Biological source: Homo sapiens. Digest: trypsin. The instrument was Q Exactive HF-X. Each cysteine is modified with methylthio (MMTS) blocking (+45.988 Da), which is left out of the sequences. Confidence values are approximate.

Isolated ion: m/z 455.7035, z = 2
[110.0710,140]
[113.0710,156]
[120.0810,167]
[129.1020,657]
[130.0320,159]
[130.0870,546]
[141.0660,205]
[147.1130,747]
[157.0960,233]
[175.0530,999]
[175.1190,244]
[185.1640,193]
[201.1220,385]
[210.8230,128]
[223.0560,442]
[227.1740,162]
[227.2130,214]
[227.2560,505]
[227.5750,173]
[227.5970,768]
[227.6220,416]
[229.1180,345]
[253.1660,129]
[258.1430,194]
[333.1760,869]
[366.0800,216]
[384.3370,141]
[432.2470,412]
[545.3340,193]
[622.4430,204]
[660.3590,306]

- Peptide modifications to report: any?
  None.

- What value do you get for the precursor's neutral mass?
  By the relation M = (m/z − 1.00728) × 2, M is 909.392 Da.

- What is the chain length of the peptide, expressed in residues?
  Peptide length = 8 residues.

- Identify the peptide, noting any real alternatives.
  TCDLVGEK [99%]

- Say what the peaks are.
  333.1760 y3 | 147.1130 y1 | 129.1020 y1-18 | 130.0870 y1-17 | 223.0560 a2 | 432.2470 y4 | 660.3590 y6 | 366.0800 b3 | 258.1430 y2-18 | 545.3340 y5

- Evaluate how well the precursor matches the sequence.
  From the calculated m/z, 455.7041, an error of -1.3 ppm follows.

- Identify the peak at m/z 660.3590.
  You are looking at y6 at m/z 660.3590, which corresponds to the last 6 residues (DLVGEK), charge 1+.